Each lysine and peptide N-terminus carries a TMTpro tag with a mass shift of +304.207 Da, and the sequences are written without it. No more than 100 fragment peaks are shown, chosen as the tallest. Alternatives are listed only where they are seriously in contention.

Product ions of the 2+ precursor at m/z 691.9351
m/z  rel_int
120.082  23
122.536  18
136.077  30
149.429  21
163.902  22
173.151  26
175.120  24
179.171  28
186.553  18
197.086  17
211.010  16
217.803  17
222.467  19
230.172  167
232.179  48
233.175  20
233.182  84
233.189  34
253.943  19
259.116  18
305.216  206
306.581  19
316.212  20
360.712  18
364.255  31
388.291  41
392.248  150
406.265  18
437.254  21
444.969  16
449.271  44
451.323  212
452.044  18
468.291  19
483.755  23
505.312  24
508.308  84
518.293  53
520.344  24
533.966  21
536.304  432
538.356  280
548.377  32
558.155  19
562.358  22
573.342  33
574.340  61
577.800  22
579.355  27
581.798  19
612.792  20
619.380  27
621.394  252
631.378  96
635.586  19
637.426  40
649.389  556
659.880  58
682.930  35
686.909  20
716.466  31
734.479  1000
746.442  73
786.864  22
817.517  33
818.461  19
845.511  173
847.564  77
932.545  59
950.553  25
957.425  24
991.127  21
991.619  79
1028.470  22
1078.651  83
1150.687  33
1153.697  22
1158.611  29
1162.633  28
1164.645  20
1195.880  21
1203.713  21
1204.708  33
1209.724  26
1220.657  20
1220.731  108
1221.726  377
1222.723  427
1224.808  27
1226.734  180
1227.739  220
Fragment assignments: 305.216 = intact tag | 364.255 = a1 | 392.248 = b1 | 449.271 = b2 | 451.323 = y1 | 508.308 = a3 | 518.293 = b3-H2O | 520.344 = y2-H2O | 536.304 = b3 | 538.356 = y2 | 621.394 = a4 | 631.378 = b4-H2O | 637.426 = y3 | 649.389 = b4 | 682.930 = prec-H2O^2+ | 716.466 = y4-H2O | 734.479 = y4 | 746.442 = b5 | 817.517 = a6 | 845.511 = b6 | 847.564 = y5 | 932.545 = b7 | 991.619 = y7
Shortlist:
#1 SGSLPVSK | 0.99
Modifications: only the fixed ones; Formula: C49[13C]14H109N11[15N]4O18; Calculated monoisotopic mass: 1381.8426 Da; Precursor mass error: +9.4 ppm; Matched intensity: 56%; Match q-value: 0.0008; Protein: tRNA-queuosine alpha-mannosyltransferase (Gtdc1, Q8BW56); Protein positions: 243-250; Species: Mus musculus; Neutral mass: 1381.856 Da

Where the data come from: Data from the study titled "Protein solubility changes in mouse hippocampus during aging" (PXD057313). The sample was obtained from Mus musculus. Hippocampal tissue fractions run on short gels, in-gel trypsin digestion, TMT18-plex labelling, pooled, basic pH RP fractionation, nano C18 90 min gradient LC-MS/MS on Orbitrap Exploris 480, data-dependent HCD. Sample conditions: run type: fraction series; material: hippocampus; fraction: 6. Proteolysis was carried out with trypsin. MS2 spectra: HCD, acquired on Orbitrap Exploris 480.